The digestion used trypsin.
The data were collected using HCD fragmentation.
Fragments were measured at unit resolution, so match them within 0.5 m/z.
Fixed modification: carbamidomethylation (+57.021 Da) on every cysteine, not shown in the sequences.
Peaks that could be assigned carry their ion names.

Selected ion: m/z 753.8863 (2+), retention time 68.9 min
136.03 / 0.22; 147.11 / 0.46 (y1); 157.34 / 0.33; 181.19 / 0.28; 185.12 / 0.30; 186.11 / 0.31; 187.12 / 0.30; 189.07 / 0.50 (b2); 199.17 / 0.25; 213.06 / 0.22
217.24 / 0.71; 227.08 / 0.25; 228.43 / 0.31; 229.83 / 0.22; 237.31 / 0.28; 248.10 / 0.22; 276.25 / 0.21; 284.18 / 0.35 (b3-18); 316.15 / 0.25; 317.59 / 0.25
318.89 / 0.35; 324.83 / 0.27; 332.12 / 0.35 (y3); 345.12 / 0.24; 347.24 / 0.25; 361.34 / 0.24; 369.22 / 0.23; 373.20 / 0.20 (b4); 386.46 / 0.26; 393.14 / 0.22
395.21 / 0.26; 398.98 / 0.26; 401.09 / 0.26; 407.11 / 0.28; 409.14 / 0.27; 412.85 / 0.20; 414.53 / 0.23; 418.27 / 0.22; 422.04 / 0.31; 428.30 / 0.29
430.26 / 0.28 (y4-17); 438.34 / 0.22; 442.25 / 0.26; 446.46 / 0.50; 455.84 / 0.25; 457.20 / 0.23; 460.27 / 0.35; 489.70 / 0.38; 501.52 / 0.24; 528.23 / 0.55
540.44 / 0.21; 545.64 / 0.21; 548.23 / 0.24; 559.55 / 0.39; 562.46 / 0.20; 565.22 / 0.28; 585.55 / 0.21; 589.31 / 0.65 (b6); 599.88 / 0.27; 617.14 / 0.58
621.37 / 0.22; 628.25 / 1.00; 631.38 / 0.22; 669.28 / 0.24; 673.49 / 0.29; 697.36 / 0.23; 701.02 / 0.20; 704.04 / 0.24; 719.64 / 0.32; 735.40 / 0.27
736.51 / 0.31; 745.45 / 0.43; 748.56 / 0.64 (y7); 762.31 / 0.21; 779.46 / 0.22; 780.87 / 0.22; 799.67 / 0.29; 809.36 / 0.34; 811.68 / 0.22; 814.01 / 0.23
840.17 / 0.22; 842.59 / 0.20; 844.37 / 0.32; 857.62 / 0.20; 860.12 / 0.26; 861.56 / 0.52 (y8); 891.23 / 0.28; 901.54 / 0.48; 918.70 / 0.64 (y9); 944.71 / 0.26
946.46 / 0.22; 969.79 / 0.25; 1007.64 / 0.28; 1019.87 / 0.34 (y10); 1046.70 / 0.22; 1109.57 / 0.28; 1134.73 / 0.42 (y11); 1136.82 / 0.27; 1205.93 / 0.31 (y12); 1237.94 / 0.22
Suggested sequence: TSLADTGLSTLDGQK
P(correct): 0.99
PTMs: none
Chemical formula: C62H107N17O26
Source protein: 2-hydroxyacid dehydrogenase, putative (DR_1701, Q9RTQ5)
Location: 131-145
Species: Deinococcus radiodurans
Observed mass: 1505.758 Da
Order not shown by the fragments: T1-S2, S9-D12, G13-Q14